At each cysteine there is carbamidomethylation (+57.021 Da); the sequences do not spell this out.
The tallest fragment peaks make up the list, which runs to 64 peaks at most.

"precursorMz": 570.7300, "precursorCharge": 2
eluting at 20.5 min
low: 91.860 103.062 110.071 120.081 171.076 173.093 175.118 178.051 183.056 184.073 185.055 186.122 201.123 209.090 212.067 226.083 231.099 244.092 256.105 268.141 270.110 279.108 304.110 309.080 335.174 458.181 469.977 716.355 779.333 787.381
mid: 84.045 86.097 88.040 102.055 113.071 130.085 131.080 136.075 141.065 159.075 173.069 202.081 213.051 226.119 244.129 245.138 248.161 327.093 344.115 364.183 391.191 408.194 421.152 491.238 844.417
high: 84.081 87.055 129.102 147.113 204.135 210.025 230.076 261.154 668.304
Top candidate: NDNEPYCTK
Reliability: high
Other contenders: none
PTMs: only the fixed ones; Molecular formula: C46H69N13O19S; Monoisotopic mass: 1139.4553 Da; Precursor mass error: -8.7 ppm; Intensity explained: 49%; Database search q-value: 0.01; Protein: NADP-dependent alcohol dehydrogenase 6 (ADH6, Q04894); Location: 108-116; Measured neutral mass: 1139.445 Da; Order not shown by the fragments: N1-D2, P5-Y6
Annotated peaks: y(1) (147.113), y(2) (248.161), y(3) (408.194), y(5) (668.304), b(2) (230.076), b(3) (344.115), y(1)-H2O (129.102), y(1)-NH3 (130.085), y(6)-H2O (779.333), b(2)-H2O (212.067), b(2)-NH3 (213.051), b(3)-NH3 (327.093), a(1) (87.055), a(2) (202.081), internal PYC (421.152), imm(E-H2O) (84.045), imm(K-NH3) (84.081), imm(D) (88.040), imm(E) (102.055), imm(Y) (136.075)

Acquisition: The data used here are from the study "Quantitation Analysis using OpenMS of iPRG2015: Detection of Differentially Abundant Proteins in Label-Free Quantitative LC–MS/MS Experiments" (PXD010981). Taxonomy: Saccharomyces cerevisiae. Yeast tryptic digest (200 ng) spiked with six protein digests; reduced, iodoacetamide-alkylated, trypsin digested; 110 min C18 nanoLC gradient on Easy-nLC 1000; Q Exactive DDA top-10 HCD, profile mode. Sample conditions: strain: S288c (ATCC 204508); material: tryptic digest of whole cells with spiked-in protein digests; spike-in mixture: sample 1. The protein sample was treated with trypsin for digestion. Instrument = Q Exactive; fragmentation = HCD.